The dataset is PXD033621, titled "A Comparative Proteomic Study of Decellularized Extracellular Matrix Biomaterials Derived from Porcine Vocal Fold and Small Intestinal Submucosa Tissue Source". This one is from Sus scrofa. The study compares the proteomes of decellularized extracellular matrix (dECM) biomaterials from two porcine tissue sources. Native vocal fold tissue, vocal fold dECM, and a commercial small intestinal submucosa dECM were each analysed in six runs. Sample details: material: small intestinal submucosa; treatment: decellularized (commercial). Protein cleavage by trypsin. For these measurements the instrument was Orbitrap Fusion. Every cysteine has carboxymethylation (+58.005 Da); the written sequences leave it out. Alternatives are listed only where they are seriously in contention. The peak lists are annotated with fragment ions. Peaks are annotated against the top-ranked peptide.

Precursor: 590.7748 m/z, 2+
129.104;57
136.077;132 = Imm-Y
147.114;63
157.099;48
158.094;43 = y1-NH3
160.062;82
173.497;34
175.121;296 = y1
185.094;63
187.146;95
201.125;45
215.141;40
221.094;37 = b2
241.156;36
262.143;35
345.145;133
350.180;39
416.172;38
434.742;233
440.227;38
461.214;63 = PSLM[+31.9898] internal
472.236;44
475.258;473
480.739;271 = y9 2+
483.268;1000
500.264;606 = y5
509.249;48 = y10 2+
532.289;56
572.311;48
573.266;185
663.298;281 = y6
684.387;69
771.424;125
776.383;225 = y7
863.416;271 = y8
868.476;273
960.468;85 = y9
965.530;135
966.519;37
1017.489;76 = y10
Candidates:
1) YGPSLM[+31.9898]PGGNR	probable, 90%
Mods: dioxidation on M6
Precursor error: +0.7 ppm
Precursor neutral mass: 1179.535 Da
Order not fixed by the main ion series: P7-N10